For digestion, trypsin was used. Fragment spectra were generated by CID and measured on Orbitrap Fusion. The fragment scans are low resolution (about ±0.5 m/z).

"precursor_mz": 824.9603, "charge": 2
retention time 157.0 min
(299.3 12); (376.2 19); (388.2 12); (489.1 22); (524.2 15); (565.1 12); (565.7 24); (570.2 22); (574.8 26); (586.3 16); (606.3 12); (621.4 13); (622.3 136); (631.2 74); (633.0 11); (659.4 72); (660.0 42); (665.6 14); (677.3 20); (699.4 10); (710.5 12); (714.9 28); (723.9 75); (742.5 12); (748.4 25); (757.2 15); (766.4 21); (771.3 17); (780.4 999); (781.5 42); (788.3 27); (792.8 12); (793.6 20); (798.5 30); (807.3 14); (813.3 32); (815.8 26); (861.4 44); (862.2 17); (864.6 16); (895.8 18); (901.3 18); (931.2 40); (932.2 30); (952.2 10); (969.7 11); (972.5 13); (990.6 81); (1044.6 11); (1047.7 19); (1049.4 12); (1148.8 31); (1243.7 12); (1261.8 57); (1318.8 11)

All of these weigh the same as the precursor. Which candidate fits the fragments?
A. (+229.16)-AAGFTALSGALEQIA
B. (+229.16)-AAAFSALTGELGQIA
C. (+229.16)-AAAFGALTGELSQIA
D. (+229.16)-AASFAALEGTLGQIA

D

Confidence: very high
Peaks accounted for: 677.3 [b5] | 748.4 [b6] | 788.3 [y8] | 861.4 [b7] | 862.2 [b7 iso1] | 990.6 [b8] | 1148.8 [b10] | 1261.8 [b11]